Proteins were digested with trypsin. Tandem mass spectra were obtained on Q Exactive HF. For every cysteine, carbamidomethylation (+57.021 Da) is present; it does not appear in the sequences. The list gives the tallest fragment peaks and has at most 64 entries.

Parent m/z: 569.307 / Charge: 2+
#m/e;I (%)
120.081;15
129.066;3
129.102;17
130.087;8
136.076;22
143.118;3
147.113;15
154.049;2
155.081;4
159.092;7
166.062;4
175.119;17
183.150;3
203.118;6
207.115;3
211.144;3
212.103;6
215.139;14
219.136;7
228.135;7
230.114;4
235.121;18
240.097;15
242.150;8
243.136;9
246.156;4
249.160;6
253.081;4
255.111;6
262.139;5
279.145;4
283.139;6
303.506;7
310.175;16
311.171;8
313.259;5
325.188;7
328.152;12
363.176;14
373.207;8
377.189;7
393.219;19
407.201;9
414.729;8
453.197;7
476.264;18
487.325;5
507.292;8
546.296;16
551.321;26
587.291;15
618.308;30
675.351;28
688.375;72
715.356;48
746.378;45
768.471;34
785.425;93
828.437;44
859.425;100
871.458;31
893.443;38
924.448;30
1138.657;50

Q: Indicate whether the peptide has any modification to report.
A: Yes, it has cyclisation to pyroglutamate on the N-terminus.

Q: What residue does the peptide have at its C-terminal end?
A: Lysine [K].

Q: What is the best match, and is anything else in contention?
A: [Gln->pyro-Glu]-QQIPHQIYK
ID confidence: confident, 99%

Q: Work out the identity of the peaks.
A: 147.113 y1 | 310.175 y2 | 551.321 y4 | 688.375 y5 | 785.425 y6 | 393.219 y6++ | 240.097 b2 | 587.291 b5 | 715.356 b6 | 828.437 b7 | 414.729 b7++ | 129.102 y1-H2O | 130.087 y1-NH3 | 212.103 a2 | 325.188 a3 | 363.176 internal PHQ | 476.264 internal QIPH | 136.076 immonium Y

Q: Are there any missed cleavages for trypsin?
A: None.

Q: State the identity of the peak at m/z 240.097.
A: m/z 240.097 = b2; the first 2 residues (QQ), charge 1+.